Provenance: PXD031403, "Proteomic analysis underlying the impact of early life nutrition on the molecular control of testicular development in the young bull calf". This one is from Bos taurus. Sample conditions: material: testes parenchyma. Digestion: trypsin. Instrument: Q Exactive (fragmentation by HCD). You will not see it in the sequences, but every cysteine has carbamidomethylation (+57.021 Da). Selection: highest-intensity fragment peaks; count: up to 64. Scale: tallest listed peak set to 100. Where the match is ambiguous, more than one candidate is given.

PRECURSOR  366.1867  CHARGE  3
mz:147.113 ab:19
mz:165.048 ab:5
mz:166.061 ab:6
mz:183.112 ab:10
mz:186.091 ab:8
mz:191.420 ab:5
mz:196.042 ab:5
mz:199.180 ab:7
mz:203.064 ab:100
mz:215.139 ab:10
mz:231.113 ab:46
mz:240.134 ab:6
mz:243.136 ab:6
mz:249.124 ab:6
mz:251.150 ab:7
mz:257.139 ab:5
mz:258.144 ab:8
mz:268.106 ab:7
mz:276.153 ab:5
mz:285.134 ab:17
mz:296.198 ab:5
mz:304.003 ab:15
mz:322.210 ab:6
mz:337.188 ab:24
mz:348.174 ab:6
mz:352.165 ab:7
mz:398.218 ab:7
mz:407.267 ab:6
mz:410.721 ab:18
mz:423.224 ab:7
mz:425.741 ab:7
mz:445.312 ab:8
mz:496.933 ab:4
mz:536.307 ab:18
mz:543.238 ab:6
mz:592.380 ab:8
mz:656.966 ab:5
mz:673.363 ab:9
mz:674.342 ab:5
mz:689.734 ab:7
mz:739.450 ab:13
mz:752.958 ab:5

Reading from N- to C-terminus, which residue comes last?
Lysine [K].

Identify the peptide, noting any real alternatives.
EFFHLFEK
Posterior probability: 99%

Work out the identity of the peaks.
147.113 = y(1), 249.124 = a(2), 258.144 = y(2)-H2O, 276.153 = y(2), 337.188 = y(5)²⁺, 398.218 = int FHL, 410.721 = y(6)²⁺, 423.224 = y(3), 536.307 = y(4), 543.238 = b(4)-H2O, 673.363 = y(5), 674.342 = b(5)

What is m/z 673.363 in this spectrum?
For m/z 673.363, the assignment is y(5): the last 5 residues (HLFEK), charge 1+.